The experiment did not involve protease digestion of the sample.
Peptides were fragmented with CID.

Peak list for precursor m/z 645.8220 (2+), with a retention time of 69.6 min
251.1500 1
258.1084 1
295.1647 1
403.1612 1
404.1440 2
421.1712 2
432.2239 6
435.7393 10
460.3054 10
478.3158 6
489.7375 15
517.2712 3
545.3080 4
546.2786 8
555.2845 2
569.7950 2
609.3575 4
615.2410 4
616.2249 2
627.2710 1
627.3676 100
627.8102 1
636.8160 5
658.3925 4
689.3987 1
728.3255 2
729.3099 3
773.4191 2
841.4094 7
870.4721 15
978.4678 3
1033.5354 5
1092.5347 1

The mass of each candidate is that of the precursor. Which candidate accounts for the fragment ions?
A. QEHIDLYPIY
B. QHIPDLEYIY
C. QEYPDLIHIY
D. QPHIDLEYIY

Best fit: C
Counting the matched b and y ions gives 5 for A, 2 for B, 12 for C and 2 for D.

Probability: 0.99
Explained peaks: {"251.15": "int IH", "258.11": "b2", "295.16": "y2", "403.16": "b3-H2O", "404.14": "b3-NH3", "421.17": "b3", "432.22": "y3", "435.74": "y7++", "489.74": "b8-H2O++", "517.27": "y8++", "545.31": "y4", "546.28": "b9-H2O++", "555.28": "b9++", "615.24": "b5-H2O", "616.22": "b5-NH3", "636.82": "p-H2O++", "658.39": "y5", "689.40": "int PDLIHI", "728.33": "b6-H2O", "729.31": "b6-NH3", "773.42": "y6", "841.41": "b7-H2O", "870.47": "y7", "978.47": "b8-H2O", "1033.54": "y8", "1092.53": "b9-NH3"}